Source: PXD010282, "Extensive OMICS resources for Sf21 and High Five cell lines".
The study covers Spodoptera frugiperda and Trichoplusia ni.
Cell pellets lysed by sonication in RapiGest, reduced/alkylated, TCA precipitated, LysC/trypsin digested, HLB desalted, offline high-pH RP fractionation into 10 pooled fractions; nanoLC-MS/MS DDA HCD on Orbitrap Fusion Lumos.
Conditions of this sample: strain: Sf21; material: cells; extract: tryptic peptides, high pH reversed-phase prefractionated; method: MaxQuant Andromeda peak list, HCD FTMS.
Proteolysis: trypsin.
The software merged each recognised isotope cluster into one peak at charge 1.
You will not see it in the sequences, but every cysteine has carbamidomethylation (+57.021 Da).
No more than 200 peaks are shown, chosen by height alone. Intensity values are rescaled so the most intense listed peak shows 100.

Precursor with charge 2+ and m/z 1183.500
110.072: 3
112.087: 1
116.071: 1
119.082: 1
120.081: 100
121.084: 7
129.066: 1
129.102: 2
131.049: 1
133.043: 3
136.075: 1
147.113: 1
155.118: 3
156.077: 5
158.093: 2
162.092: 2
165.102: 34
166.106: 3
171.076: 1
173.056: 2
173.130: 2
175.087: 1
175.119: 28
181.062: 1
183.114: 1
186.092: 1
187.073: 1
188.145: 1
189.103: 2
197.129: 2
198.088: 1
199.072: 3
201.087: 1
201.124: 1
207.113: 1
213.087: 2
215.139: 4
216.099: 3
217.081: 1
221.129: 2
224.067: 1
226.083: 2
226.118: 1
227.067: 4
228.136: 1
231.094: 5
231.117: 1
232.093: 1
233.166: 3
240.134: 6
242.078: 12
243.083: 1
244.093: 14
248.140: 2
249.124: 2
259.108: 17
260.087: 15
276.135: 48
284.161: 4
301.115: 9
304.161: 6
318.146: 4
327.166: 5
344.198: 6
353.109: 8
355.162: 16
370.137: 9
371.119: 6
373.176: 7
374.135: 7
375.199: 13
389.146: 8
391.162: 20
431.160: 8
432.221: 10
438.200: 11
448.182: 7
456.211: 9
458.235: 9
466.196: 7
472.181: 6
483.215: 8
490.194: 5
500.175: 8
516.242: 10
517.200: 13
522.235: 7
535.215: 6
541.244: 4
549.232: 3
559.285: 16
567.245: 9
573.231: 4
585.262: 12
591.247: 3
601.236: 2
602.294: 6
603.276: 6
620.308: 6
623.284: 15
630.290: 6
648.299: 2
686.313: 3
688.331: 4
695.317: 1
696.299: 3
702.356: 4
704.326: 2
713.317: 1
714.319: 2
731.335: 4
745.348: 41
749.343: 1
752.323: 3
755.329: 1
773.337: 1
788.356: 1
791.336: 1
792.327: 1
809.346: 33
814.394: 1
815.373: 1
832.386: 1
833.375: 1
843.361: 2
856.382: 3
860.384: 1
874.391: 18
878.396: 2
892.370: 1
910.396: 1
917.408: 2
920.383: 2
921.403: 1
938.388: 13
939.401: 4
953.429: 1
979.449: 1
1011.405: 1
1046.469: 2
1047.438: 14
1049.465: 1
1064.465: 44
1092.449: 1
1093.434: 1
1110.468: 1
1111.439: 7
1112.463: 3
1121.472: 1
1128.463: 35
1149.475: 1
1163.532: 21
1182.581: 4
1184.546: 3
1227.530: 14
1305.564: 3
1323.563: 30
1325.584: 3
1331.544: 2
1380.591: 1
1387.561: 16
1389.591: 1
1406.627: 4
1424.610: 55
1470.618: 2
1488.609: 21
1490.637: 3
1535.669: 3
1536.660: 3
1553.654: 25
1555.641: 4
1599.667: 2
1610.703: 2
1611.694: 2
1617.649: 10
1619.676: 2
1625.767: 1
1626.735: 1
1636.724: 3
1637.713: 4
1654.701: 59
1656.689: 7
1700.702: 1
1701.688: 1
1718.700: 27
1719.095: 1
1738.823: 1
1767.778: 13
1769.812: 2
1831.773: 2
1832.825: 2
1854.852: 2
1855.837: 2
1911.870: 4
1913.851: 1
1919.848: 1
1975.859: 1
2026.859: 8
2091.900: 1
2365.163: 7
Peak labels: imm. R-NH3 112.087; imm. F 120.081; imm. F M+1 121.084; imm. C(cam) 133.043; y1-NH3 158.093; y1 175.119; internal-DGS-H2O 242.078; internal-DGS-H2O M+1 243.083; a2 248.140; b2-NH3 259.108; internal-DGS 260.087; b2 276.135; internal-QDG 301.115; y2 304.161; b3-NH3 374.135; y3 375.199; b3 391.162; b4-NH3 431.160; b4 448.182; y4-CH4SO 458.235; internal-ETCV 490.194; b5-H2O 517.200; y4 522.235; b5 535.215; y5-CH4SO 559.285; a6 620.308; y5 623.284; b6-H2O 630.290; b6 648.299; y6-CH4SO 688.331; b7-H2O 731.335; y7-CH4SO 745.348; b7 749.343; y6 752.323; y7-H2O 791.336; y7-NH3 792.327; y7 809.346; b8-H2O 860.384; y8-CH4SO 874.391; b8 878.396; y8-H2O 920.383; y8 938.388; y9-CH4SO 1064.465; y9-NH3 1111.439; y9 1128.463; y10-CH4SO 1163.532; y10 1227.530; y11-CH4SO 1323.563; y11 1387.561; y12-CH4SO 1424.610; y12 1488.609; y13-CH4SO 1553.654; y13 1617.649; y14-CH4SO 1654.701; y14-H2O 1700.702; y14-NH3 1701.688; y14 1718.700; y15-CH4SO 1767.778; y15 1831.773; y18-CH4SO 2026.859
Best hit: FQDGSITETCVW[Trp->Kynurenin]EGETM[Oxidation]AER, probability 90%
Modifications: oxidation to kynurenine on W12 and oxidation on M17 | Protein match: Nucleolar protein 6 (LOC118273966, A0A9R0EEG6) | Location: 576-595 | Observed mass: 2364.985 Da